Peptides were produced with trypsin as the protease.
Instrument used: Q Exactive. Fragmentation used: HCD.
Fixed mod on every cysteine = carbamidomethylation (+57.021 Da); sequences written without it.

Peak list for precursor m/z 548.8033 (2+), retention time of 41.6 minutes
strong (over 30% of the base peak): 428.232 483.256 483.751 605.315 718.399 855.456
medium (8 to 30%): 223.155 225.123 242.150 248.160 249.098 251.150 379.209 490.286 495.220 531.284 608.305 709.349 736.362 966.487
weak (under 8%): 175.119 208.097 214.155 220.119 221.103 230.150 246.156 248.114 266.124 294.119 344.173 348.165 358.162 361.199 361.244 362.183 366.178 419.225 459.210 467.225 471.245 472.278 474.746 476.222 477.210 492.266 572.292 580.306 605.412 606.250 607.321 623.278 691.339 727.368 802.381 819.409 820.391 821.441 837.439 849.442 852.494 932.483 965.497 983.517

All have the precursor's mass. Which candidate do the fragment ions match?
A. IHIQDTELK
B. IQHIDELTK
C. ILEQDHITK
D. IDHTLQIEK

It's B: IQHIDELTK. Matched ions (b and y): 6 for A, 14 for B, 6 for C and 6 for D.

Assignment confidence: 99%
Peak labels: 214.155 (a2) | 223.155 (internal HI-CO) | 225.123 (b2-NH3) | 230.150 (y2-H2O) | 242.150 (b2) | 248.160 (y2) | 251.150 (internal HI) | 266.124 (internal QH) | 358.162 (internal IDE) | 361.199 (b3-H2O) | 361.244 (y3) | 362.183 (b3-NH3) | 366.178 (internal HID) | 379.209 (b3) | 419.225 (y7-H2O^2+) | 428.232 (y7^2+) | 459.210 (internal DELT) | 471.245 (internal IDEL) | 472.278 (y4-H2O) | 483.256 (y8-H2O^2+) | 483.751 (y8-NH3^2+) | 490.286 (y4) | 492.266 (y8^2+) | 495.220 (internal HIDE) | 605.315 (y5) | 607.321 (b5) | 718.399 (y6) | 736.362 (b6) | 837.439 (y7-H2O) | 849.442 (b7) | 855.456 (y7) | 932.483 (b8-H2O) | 965.497 (y8-H2O) | 966.487 (y8-NH3) | 983.517 (y8)